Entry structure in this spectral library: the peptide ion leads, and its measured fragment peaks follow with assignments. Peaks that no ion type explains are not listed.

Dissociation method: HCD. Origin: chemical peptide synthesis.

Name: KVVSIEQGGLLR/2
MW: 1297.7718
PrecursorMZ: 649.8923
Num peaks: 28
101.107 3 a1
171.113 3 int. GL
175.119 11 y1
200.176 5 a2
210.160 6 b2-H2O
211.144 6 b2-NH3
228.170 12 b2
299.243 6 a3
309.228 9 b3-H2O
327.238 11 b3
396.260 3 b4-H2O
414.272 3 b4
458.310 2 y4
499.357 5 a5
509.346 3 b5-H2O
515.330 12 y5
527.353 5 b5
640.882 4 parent-H2O++
643.389 20 y6
656.395 2 b6
754.422 2 y7-H2O
772.430 39 y7
885.513 20 y8
954.541 4 y9-H2O
972.546 74 y9
1054.594 3 y10-NH3
1071.614 100 y10
1170.682 28 y11
Est. probability: 0.99

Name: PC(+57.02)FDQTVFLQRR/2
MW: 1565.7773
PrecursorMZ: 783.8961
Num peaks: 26
112.087 7 immonium R-NH3
175.119 56 y1
230.095 19 a2
258.090 37 b2
405.162 7 b3
442.254 7 y3-NH3
515.300 8 y8-H2O++
515.797 14 y8-NH3++
520.186 25 b4
524.306 100 y8++
555.335 9 y4-NH3
648.241 7 b5
655.353 7 y10++
655.854 7 y10++ M+1
702.405 19 y5-NH3
719.439 7 y5
735.368 17 y11++
774.893 43 parent-H2O++
775.388 70 parent-NH3++
801.475 10 y6-NH3
902.519 12 y7-NH3
1030.582 11 y8-NH3
1047.613 8 y8
1145.602 10 y9-NH3
1292.672 14 y10-NH3
1392.684 18 b11
Est. probability: 0.99

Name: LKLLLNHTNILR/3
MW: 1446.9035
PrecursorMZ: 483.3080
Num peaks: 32
110.071 47 immonium H
175.119 48 y1
199.180 89 int. LL-CO
225.159 12 b2-NH3
227.175 68 int. LL
242.186 29 b2
252.109 15 int. NH
288.203 15 y2
337.260 10 b3-H2O
355.270 19 b3
368.217 27 y6-H2O++
377.221 43 y6++
401.287 10 y3
425.237 13 y7-H2O++
425.731 26 y7-NH3++
434.242 35 y7++
490.785 27 y8++
515.329 54 y4
538.319 10 y9-H2O++
538.816 21 y9-NH3++
547.327 35 y9++
595.359 16 y10-NH3++
603.869 21 y10++
616.377 100 y5
735.426 13 y6-H2O
753.436 64 y6
849.468 10 y7-H2O
850.455 14 y7-NH3
867.478 84 y7
963.540 13 y8-NH3
980.563 54 y8
1093.646 14 y9
Est. probability: 0.98